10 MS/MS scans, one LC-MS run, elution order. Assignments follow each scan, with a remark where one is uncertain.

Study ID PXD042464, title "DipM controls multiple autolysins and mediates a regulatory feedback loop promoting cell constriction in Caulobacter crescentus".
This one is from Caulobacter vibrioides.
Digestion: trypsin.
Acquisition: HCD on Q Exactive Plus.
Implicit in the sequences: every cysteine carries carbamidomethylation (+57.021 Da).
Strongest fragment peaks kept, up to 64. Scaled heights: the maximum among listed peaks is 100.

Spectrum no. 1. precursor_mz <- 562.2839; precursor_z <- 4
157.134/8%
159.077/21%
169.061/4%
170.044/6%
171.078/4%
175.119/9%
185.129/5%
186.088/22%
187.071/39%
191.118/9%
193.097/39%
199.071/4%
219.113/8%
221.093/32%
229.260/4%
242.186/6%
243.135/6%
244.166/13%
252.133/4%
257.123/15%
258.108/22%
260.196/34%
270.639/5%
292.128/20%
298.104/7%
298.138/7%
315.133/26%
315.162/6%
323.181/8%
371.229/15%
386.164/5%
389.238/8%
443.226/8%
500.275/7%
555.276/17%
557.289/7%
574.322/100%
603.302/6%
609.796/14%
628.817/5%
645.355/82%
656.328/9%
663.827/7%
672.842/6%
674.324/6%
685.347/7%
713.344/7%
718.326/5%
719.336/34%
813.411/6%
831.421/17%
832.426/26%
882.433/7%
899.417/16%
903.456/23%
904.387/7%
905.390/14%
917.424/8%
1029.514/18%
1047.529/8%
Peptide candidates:
* ESVKETGADLKDAAGEAGQELK | 90%
Elemental formula: C93H156N26O38
Monoisotopic mass: 2245.1074 Da
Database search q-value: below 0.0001
Species: Caulobacter vibrioides
Residues whose order the peaks leave open: E1-T6, G7-D9, L10-A13, G15-E16, G18-Q19, L21-K22
Matched peaks: {"159.08": "int TG", "186.09": "int GQ", "187.07": "int AD", "199.07": "b(2)-H2O", "242.19": "y(2)-H2O", "243.14": "int EL", "257.12": "int AGQ", "258.11": "int QE", "260.20": "y(2)", "298.14": "b(3)-H2O", "323.18": "y(6) 2+", "371.23": "y(3)-H2O", "386.16": "int EAGQ", "389.24": "y(3)", "443.23": "y(9)-NH3 2+", "500.28": "y(4)-NH3", "555.28": "b(5)-H2O", "557.29": "y(5)-NH3", "574.32": "y(5)", "645.36": "y(6)", "656.33": "b(6)-H2O", "663.83": "b(13)-H2O 2+", "672.84": "b(13) 2+", "674.32": "b(6)", "713.34": "b(7)-H2O", "813.41": "y(8)-H2O", "831.42": "y(8)", "899.42": "b(9)-H2O", "917.42": "b(9)"}
Further peaks fit a co-eluting peptide: GYALCDVTPK (2+), giving b(2) 221.09, y(2) 244.17, b(3) 292.13, y(6) 719.34, y(7) 832.43, y(8) 903.46

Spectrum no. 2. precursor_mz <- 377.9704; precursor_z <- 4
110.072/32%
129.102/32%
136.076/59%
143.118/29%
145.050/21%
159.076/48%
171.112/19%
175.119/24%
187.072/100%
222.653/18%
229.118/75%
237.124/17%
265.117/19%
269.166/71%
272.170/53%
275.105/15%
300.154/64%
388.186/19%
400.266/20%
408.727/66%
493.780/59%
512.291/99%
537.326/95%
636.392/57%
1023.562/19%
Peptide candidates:
* LDAVPTYLVHKPR | 99%
Elemental formula: C70H113N19O18
Monoisotopic mass: 1507.8511 Da
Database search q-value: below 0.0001
Species: Caulobacter vibrioides
Residues whose order the peaks leave open: L1-D2, V4-L8
Matched peaks: {"110.07": "imm. H", "136.08": "imm. Y", "143.12": "int AV-CO", "159.08": "int DA-CO", "171.11": "int AV", "175.12": "y(1)", "187.07": "int DA", "229.12": "b(2)", "237.12": "int TY-CO", "265.12": "int TY", "269.17": "y(4) 2+", "272.17": "y(2)", "300.15": "b(3)", "400.27": "y(3)", "537.33": "y(4)", "636.39": "y(5)"}

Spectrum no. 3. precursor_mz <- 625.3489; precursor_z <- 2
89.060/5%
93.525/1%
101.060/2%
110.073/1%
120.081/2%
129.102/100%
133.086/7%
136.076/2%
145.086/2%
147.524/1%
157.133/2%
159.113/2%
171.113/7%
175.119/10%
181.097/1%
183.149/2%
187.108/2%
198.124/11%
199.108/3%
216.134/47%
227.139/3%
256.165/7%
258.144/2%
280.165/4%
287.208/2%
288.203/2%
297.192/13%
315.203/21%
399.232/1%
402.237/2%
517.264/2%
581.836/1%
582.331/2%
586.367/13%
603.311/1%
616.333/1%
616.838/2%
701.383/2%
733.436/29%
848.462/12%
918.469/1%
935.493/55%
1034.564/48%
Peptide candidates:
* SKVSDFGLQLR | 99%
Elemental formula: C55H92N16O17
Monoisotopic mass: 1248.6826 Da
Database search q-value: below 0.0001
Species: Caulobacter vibrioides
Residues whose order the peaks leave open: G7-Q9
Matched peaks: {"120.08": "imm. F", "159.11": "int VS-CO", "171.11": "int GL", "175.12": "y(1)", "187.11": "int VS", "198.12": "b(2)-H2O", "199.11": "b(2)-NH3", "216.13": "b(2)", "287.21": "a(3)", "288.20": "y(2)", "297.19": "b(3)-H2O", "315.20": "b(3)", "399.23": "y(3)-NH3", "402.24": "b(4)", "517.26": "b(5)", "581.84": "y(10) 2+", "586.37": "y(5)", "616.84": "precursor-NH3 2+", "733.44": "y(6)", "848.46": "y(7)", "918.47": "y(8)-NH3", "935.49": "y(8)", "1034.56": "y(9)"}

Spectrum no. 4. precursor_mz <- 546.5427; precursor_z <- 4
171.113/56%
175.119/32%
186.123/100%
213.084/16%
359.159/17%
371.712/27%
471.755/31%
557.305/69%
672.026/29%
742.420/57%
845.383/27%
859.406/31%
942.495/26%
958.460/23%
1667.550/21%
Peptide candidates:
* GIVVMRDDEIIAEGKGEPVR | 90%
Elemental formula: C93H159N27O31S
Monoisotopic mass: 2182.1416 Da
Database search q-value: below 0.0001
Species: Caulobacter vibrioides
Residues whose order the peaks leave open: G1-I2, V3-I11, A12-E13, G14-K15, G16-E17, P18-V19
Matched peaks: {"171.11": "b(2)", "175.12": "y(1)", "186.12": "y(3) 2+", "371.71": "y(7) 2+", "471.76": "y(9) 2+", "557.31": "y(5)", "742.42": "y(7)", "942.50": "y(9)"}

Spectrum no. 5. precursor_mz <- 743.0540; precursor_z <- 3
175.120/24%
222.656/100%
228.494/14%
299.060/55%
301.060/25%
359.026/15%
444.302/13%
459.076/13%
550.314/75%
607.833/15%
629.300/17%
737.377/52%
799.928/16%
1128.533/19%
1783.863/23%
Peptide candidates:
* RQTQDAALEDNALEIDRLR | 90%
Elemental formula: C91H155N31O34
Monoisotopic mass: 2226.1353 Da
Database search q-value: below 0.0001
Species: Caulobacter vibrioides
Residues whose order the peaks leave open: R1-D5, A6-E9, N11-D16, R17-L18
Matched peaks: {"175.12": "y(1)", "222.66": "y(3) 2+", "444.30": "y(3)", "550.31": "y(9) 2+", "607.83": "y(10) 2+", "629.30": "b(5)", "737.38": "precursor-NH3 3+", "799.93": "y(14) 2+", "1128.53": "b(10)", "1783.86": "b(16)"}

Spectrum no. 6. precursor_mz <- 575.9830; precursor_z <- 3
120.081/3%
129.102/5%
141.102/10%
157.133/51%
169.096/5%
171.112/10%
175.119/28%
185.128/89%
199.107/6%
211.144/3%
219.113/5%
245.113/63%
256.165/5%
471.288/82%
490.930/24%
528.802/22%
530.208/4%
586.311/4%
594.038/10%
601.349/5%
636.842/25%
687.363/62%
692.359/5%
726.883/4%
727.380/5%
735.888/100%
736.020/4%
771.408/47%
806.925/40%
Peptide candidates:
* LAAPTTDDARLPMVVR | 99%
Elemental formula: C74H128N22O23S
Monoisotopic mass: 1724.9243 Da
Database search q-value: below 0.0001
Species: Caulobacter vibrioides
Residues whose order the peaks leave open: A9-L11, P12-V14
Matched peaks: {"141.10": "int AP-CO", "157.13": "a(2)", "169.10": "int AP", "171.11": "int PT-CO", "175.12": "y(1)", "185.13": "b(2)", "199.11": "int PT", "211.14": "int LP", "256.17": "b(3)", "471.29": "y(8) 2+", "490.93": "y(13) 3+", "528.80": "y(9) 2+", "530.21": "int PTTDD", "586.31": "y(10) 2+", "601.35": "y(5)", "636.84": "y(11) 2+", "687.36": "y(12) 2+", "726.88": "b(14) 2+", "727.38": "y(13)-NH3 2+", "735.89": "y(13) 2+", "771.41": "y(14) 2+", "806.93": "y(15) 2+"}

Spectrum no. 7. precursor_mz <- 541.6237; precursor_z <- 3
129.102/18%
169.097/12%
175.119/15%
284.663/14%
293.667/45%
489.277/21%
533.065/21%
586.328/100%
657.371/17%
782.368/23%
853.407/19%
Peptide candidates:
* KFDYLDAIAPATAAR | 90%
Elemental formula: C74H115N19O22
Monoisotopic mass: 1621.8464 Da
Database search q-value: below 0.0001
Species: Caulobacter vibrioides
Residues whose order the peaks leave open: K1-D6, A11-A14
Matched peaks: {"169.10": "int AP", "175.12": "y(1)", "284.66": "y(6)-H2O 2+", "293.67": "y(6) 2+", "489.28": "y(5)", "586.33": "y(6)", "657.37": "y(7)", "782.37": "b(6)", "853.41": "b(7)"}

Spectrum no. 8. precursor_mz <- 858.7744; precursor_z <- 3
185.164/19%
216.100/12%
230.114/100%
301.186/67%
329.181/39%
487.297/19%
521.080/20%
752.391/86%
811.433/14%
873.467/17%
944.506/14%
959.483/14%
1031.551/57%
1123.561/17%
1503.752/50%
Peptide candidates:
* TAGVINTDALDPTGPAKDFTISGNAK | 60%
* none of these | 40%
Matched peaks: {"230.11": "b(3)", "301.19": "a(4)", "329.18": "b(4)", "752.39": "y(15) 2+", "959.48": "y(19) 2+", "1123.56": "y(22) 2+", "1503.75": "y(15)"}

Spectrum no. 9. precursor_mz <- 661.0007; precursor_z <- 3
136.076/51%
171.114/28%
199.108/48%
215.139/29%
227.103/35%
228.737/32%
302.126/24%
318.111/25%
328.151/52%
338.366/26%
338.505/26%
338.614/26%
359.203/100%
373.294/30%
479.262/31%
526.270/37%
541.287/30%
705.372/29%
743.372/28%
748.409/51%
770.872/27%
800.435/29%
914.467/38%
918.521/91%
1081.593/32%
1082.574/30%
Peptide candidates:
* TPEIMADAAYGIFNKPSR | 90%
Elemental formula: C88H137N23O27S
Monoisotopic mass: 1979.9775 Da
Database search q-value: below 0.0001
Species: Caulobacter vibrioides
Residues whose order the peaks leave open: T1-P2, A6-A9, G11-I12, F13-K15, P16-R18
Matched peaks: {"136.08": "imm. Y", "171.11": "a(2)", "199.11": "b(2)", "227.10": "int PE", "318.11": "int MAD", "328.15": "b(3)", "359.20": "y(3)", "541.29": "y(9) 2+", "705.37": "y(13) 2+", "748.41": "y(6)", "770.87": "y(14) 2+", "918.52": "y(8)", "1081.59": "y(9)"}

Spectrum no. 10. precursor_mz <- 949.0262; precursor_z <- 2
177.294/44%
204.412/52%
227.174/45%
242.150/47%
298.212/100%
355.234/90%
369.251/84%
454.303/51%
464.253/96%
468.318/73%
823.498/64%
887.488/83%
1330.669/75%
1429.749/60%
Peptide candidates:
* LLAAVVAEENPNLVLM(ox)GK | 90%
Elemental formula: C84H145N21O26S
Monoisotopic mass: 1896.0390 Da
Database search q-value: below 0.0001
Species: Caulobacter vibrioides
Residues whose order the peaks leave open: A7-N10, P11-V14, L15-K18
Matched peaks: {"227.17": "b(2)", "242.15": "int AAV", "298.21": "b(3)", "355.23": "int LAAV", "369.25": "b(4)", "464.25": "y(4)", "468.32": "b(5)", "823.50": "y(8)-CH4SO", "887.49": "y(8)", "1330.67": "y(12)", "1429.75": "y(13)"}